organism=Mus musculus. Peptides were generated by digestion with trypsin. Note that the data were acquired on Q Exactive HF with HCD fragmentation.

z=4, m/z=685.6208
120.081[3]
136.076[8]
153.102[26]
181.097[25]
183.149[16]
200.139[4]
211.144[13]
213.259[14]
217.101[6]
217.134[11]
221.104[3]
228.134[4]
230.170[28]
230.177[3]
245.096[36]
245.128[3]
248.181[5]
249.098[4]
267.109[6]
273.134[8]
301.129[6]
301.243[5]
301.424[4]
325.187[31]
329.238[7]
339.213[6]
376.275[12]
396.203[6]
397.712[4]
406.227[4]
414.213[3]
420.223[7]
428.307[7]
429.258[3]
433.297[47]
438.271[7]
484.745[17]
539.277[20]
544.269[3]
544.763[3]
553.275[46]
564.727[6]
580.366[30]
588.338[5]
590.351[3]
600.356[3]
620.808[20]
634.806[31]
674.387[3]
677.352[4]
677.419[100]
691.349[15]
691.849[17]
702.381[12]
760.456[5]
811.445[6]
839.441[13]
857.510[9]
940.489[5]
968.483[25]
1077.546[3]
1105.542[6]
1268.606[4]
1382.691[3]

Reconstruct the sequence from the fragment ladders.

The precursor appears at m/z 685.6208 with charge 4+; its neutral mass is 2738.454 Da.

y ions in order from the C-terminus, measured from water plus a proton (19.018):
y1 376.275: +357.257 = K(+229.16)
y2 433.297: +57.022 = G
y3 580.366: +147.069 = F
y4 677.419: +97.053 = P
From: last y ion; to: whole peptide (MH+); difference: 2062.04 = a gap that this step does not resolve

Take a proton (1.007) as the start and read the b series from the N-terminus:
b1 329.238: +328.231 = V with the terminal +229.16
b2 428.307: +99.069 = V
b3 588.338: +160.031 = C(+57.02)
b4 702.381: +114.043 = N
b5 839.441: +137.060 = H
b6 968.483: +129.042 = E
b7 1105.542: +137.059 = H
b8 1268.606: +163.064 = Y

Between the cleavages of b 1268.606 and y 677.419, by the precursor mass: 794.44 = a gap that this step does not resolve

These steps get as far as (+229.16)-VVC(+57.02)NHEHY{794.44}PFGK(+229.16), leaving the gaps open.

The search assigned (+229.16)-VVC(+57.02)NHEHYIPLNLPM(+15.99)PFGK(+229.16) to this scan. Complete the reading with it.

IPLNLPM(+15.99) weighs 794.436, for the gap of 794.44.
Peptide mass: 2738.444 Da (calculated).

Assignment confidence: 99%
Matched peaks:
120.081,imm(F)
136.076,imm(Y)
183.149,internal IP-CO
200.139,internal LN-CO
211.144,internal IP
217.101,internal PM(+15.99)-CO
217.134,internal PF-CO
228.134,internal LN
230.170,tag ion
245.096,internal PM(+15.99)
245.128,internal PF
249.098,internal HE-H2O
267.109,internal HE
273.134,internal HY-CO
301.129,internal HY
301.243,a1
325.187,internal PLN
329.238,b1
339.213,y4++
376.275,y1
414.213,internal HYI
420.223,b5++
428.307,b2
433.297,y2
438.271,internal IPLN
484.745,b6++
544.269,b7-H2O++
544.763,b7-NH3++
553.275,b7++
580.366,y3
588.338,b3
634.806,b8++
674.387,a4
677.419,y4
691.349,b9++
691.849,b9++ iso1
702.381,b4
760.456,y5-CH4SO
811.445,a5
839.441,b5
857.510,y6-CH4SO
940.489,a6
968.483,b6
1077.546,a7
1105.542,b7
1268.606,b8